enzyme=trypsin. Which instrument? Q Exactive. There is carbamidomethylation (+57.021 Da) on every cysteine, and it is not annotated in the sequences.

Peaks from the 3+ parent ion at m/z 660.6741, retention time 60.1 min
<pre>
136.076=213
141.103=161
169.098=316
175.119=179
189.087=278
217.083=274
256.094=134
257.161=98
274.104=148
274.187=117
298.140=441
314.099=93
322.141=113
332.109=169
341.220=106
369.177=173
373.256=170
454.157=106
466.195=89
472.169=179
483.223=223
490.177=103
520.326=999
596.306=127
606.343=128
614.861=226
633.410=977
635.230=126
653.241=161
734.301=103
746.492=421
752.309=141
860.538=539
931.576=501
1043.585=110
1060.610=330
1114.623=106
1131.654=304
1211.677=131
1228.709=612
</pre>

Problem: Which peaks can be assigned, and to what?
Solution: y1 +R = 175.119 | y2 +V = 274.187 | y3 +V = 373.256 | y4 +F = 520.326 | y5 +I = 633.410 | y6 +L = 746.492 | y7 +N = 860.538 | y8 +A = 931.576 | y9 +E = 1060.610 | y10 +A = 1131.654 | y11 +P = 1228.709 | y11^2 = 614.861 | b2 +SE = 217.083 | b3 +D = 332.109 | b5 +SA = 490.177 | b6 +Y = 653.241 | b7 +V = 752.309 | y2-17 = 257.161 | y9-17 = 1043.585 | y10-17 = 1114.623 | y11-17 = 1211.677 | y11-17^2 = 606.343 | b3-18 = 314.099 | b5-18 = 472.169 | b6-18 = 635.230 | b7-18 = 734.301 | a2 = 189.087 | internal PA-28 = 141.103 | internal PA = 169.098 | internal DSA-18 = 256.094 | internal DSA = 274.104 | internal PAE = 298.140 | internal SAY = 322.141 | internal NLI = 341.220 | internal PAEA = 369.177 | internal PAEAN = 483.223 | internal PAEANL = 596.306 | immonium Y = 136.076

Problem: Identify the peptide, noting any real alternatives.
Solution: SEDSAYVPAEANLIFVVR
Confidence: 99%
Other candidates: -

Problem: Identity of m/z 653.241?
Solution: m/z 653.241, ion b6, the first 6 residues (SEDSAY), charge 1+.

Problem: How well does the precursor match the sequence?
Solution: Computed m/z 660.6739, giving +0.2 ppm error.